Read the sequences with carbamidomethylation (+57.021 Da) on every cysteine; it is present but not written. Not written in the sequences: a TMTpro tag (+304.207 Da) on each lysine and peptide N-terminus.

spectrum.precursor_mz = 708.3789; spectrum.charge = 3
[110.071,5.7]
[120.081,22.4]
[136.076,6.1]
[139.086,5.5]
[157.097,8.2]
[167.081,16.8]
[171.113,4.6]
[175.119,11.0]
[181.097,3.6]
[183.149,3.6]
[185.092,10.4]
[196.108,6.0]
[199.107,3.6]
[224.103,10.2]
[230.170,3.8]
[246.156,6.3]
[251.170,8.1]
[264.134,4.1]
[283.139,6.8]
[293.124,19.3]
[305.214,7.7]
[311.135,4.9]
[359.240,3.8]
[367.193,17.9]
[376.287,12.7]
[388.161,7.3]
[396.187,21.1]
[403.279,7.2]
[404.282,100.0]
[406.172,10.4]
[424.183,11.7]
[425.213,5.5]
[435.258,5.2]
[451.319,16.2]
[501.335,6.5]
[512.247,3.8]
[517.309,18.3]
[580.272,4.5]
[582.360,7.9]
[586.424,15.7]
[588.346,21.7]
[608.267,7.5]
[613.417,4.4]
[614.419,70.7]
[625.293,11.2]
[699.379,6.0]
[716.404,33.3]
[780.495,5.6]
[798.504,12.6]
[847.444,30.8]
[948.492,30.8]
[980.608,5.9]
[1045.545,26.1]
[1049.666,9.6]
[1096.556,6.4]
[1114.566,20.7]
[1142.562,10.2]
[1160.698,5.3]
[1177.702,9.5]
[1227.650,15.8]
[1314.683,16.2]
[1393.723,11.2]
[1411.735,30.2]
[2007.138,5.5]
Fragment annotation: 157.10 (int. PS-CO) | 167.08 (int. PS-H2O) | 171.11 (int. PT-CO) | 175.12 (y1) | 181.10 (int. PT-H2O) | 185.09 (int. PS) | 199.11 (int. PT) | 246.16 (y2) | 305.21 (tag ion) | 359.24 (y3) | 376.29 (a1) | 404.28 (b1) | 501.34 (b2) | 517.31 (y5) | 586.42 (a3) | 588.35 (y6) | 614.42 (b3) | 699.38 (y7-NH3) | 716.40 (y7) | 780.50 (b5-H2O) | 798.50 (b5) | 847.44 (y8) | 948.49 (y9) | 980.61 (b7-H3PO4) | 1045.55 (y10) | 1114.57 (y11-H3PO4) | 1227.65 (y12-H3PO4) | 1314.68 (y13-H3PO4) | 1411.74 (y14-H3PO4)
Possible peptides:
1) VPLPSLS[Phospho]PTMQAGTIAR (prob. 0.99)
Chemical formula: C84[13C]7H157N22[15N]2O29PS | Monoisotopic mass: 2122.1182 Da | Mass error: -1.6 ppm | Matched intensity: 64% | Source protein: Dihydrolipoyllysine-residue acetyltransferase component of pyruvate dehydrogenase complex, mitochondrial (Dlat, P08461) | Residues: 85-101 | Observed mass: 2122.115 Da | Order taken from the database: P4-S5, L6-S7, G13-T14

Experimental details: Sample: Rattus norvegicus. Sample details: material: hippocampus; time: young adult (8 weeks old at start); extract: phosphopeptide enrichment; tmt mix: ethanol gavage and water gavage rats; fraction: 3. Protease: trypsin. The instrument in this experiment was Q Exactive HF.